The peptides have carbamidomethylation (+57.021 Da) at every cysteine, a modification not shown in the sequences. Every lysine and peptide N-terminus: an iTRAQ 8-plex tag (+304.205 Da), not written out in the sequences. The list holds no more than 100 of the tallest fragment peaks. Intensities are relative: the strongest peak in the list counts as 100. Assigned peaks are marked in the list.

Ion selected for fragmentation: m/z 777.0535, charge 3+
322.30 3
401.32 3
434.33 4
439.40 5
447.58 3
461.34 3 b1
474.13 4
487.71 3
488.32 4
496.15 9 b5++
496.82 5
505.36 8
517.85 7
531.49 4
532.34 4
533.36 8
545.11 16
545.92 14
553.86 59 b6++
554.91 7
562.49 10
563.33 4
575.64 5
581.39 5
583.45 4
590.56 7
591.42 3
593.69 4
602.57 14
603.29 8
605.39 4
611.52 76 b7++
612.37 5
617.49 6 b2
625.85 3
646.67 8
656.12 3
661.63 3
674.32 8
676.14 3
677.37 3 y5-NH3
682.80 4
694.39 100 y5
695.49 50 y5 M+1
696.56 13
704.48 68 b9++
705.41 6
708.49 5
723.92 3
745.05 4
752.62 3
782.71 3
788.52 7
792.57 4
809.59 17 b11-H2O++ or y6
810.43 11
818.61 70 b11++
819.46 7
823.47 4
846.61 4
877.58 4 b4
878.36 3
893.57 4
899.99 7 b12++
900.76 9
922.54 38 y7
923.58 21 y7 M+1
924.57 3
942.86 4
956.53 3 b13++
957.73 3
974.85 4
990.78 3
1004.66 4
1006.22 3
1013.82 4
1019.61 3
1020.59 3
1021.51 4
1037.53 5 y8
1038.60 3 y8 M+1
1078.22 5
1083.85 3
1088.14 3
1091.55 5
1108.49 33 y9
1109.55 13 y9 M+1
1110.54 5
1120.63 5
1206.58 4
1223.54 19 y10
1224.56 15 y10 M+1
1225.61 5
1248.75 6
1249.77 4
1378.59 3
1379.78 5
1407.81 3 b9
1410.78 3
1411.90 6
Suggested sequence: RRPYNDDADIDYINER - 0.99
Mods: only the fixed ones | Chemical formula: C92[13C]7H153N30[15N]O34 | Bonds covered: 11 of 15

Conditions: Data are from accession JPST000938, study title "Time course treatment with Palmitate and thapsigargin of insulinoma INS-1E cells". The sample was sourced from Rattus rattus. Sample details: material: INS-1E insulinoma cells; strain: INS-1E. Enzyme: trypsin. For these measurements the instrument was LTQ Orbitrap Velos and fragmentation was done by CID. The fragment scans are low resolution (about ±0.5 m/z).